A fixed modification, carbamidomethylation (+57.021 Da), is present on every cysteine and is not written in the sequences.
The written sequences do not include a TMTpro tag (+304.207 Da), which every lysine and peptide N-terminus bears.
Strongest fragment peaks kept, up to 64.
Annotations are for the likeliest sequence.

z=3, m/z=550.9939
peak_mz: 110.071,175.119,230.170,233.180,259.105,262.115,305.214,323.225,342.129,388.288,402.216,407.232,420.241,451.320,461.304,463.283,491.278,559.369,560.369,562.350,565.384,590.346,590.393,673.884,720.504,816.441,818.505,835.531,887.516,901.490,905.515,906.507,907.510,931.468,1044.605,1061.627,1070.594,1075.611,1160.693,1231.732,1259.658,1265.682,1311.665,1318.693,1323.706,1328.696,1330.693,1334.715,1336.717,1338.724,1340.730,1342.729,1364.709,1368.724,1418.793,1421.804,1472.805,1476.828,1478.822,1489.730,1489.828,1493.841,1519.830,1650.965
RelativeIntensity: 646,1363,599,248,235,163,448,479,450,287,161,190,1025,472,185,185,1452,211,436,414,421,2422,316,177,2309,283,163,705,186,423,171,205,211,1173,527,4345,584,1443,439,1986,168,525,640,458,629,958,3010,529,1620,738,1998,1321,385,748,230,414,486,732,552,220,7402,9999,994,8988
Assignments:
175.12 y1 +R
720.50 y3 +IK
835.53 y4 +D
1061.63 y6 +PE
1160.69 y7 +V
1231.73 y8 +A
420.24 b1 +D
491.28 b2 +A
590.35 b3 +V
816.44 b5 +PE
931.47 b6 +D
590.39 y2-NH3
818.51 y4-NH3
1044.61 y6-NH3
463.28 a2
562.35 a3
1650.97 parent
342.13 internal-PED
887.52 internal-PEDIK
305.21 intact tag
Interpretation: DAVPEDIKR
Posterior probability: 99%
Next best: none
Modified residues: only the fixed ones
Chemical formula: C60[13C]14H125N15[15N]4O22
Theoretical neutral mass: 1649.9598 Da
Precursor mass error: +0.1 ppm
Matched intensity: 41%
Bonds covered: 6 of 8
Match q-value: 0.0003
Observed mass: 1649.960 Da
Residues the ladder does not order: P4-E5, I7-K8

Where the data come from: The sample derives from Rattus norvegicus. Experimental condition: material: hippocampus; time: young adult (8 weeks old at start); tmt mix: ethanol gavage and water gavage rats; fraction: 18. Proteins were cut into peptides with trypsin. Instrument | Q Exactive HF.